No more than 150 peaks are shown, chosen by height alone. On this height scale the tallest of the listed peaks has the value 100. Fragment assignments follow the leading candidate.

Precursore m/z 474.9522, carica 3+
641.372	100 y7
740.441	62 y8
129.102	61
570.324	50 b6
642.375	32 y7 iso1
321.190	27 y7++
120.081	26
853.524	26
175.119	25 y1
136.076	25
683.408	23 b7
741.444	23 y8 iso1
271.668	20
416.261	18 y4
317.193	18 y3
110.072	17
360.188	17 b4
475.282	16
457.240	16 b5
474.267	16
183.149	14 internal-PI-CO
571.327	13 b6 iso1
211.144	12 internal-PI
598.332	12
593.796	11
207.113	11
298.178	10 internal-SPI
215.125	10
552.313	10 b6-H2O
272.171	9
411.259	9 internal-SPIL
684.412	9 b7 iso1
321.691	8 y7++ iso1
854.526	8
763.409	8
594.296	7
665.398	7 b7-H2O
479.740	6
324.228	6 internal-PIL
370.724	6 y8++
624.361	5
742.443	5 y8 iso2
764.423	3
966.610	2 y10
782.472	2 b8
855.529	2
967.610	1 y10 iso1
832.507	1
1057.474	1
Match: SGKSPILVAT[Dehydrated]AVAAR
Match confidence: 85%
Other contenders: something unlisted [15%]
Modifications: dehydration on T10; Formula: C63H111N19O18; Theoretical neutral mass: 1421.8354 Da; Precursor error: -0.5 ppm; Measured neutral mass: 1421.835 Da; Order taken from the database: S1-S4, A9-A11

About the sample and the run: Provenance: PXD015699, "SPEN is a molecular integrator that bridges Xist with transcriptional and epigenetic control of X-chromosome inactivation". Sample from Mus musculus. Recorded for this sample: material: nuclear extract; extract: GFP-trap immunoprecipitate. Protease for the digest: trypsin. Fragmentation: HCD; instrument: Q Exactive HF-X.